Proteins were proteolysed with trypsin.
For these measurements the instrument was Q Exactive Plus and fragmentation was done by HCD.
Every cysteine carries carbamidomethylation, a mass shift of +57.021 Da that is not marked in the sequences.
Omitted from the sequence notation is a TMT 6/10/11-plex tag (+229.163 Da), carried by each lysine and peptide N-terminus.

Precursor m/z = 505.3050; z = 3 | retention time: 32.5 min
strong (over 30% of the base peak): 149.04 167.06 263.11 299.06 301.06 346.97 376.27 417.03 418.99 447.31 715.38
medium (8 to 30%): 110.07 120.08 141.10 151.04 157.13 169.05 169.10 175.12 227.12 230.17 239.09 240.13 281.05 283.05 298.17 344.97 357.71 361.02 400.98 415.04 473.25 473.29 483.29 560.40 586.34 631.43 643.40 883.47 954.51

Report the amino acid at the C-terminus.
K = lysine.

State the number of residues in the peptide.
Peptide length = 10 residues.

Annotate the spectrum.
376.27 is y1; 447.31 is y2; 560.40 is y3; 631.43 is y4; 473.25 is b2; 586.34 is b3; 715.38 is b4; 883.47 is b6; 954.51 is b7; 240.13 is int(PAA); 230.17 is cleaved tag

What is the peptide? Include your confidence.
NELEPAAIAK
Probability: 99%

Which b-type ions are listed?
b2, b3, b4, b6 and b7.

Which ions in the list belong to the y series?
y1, y2, y3 and y4.

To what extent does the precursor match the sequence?
By calculation the m/z is 505.3045, which means an error of +0.9 ppm.

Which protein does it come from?
Ectoine utilization protein EutC (eutC, A0ABX6NH62), residues 234 to 243 (not unique: other genes encoding it, 1).